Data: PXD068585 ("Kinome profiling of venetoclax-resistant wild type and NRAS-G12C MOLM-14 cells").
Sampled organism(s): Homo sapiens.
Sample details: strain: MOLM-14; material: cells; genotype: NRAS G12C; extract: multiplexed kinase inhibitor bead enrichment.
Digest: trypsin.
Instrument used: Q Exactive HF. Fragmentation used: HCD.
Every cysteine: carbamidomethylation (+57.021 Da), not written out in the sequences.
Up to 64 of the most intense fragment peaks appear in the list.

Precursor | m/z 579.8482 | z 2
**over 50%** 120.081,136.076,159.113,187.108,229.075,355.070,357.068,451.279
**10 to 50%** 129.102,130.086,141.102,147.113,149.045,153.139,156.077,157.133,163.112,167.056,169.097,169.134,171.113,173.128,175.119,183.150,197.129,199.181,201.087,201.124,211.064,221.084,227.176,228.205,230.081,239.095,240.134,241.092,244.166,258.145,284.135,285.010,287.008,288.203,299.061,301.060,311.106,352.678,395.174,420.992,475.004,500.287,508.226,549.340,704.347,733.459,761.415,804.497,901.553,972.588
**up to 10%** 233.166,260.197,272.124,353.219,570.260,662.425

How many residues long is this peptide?
Length: 12 residues.

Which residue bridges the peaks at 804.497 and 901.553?
The spacing of 97.056 matches proline (P), whose residue mass is 97.053.

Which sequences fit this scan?
SVAPAALFLAAK
Match probability: 99%

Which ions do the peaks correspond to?
147.113 y1; 549.340 y5; 662.425 y6; 733.459 y7; 804.497 y8; 901.553 y9; 451.279 y9^2+; 972.588 y10; 187.108 b2; 258.145 b3; 129.102 y1-H2O; 130.086 y1-NH3; 201.124 y2-NH3; 169.097 b2-H2O; 240.134 b3-H2O; 159.113 a2; 353.219 int(PAAL); 500.287 int(PAALF); 120.081 immonium F

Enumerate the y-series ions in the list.
y1, y5, y6, y7, y8, y9 and y10.

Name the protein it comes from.
Cyclin-T1 (CCNT1, O60563), residues 82 to 93.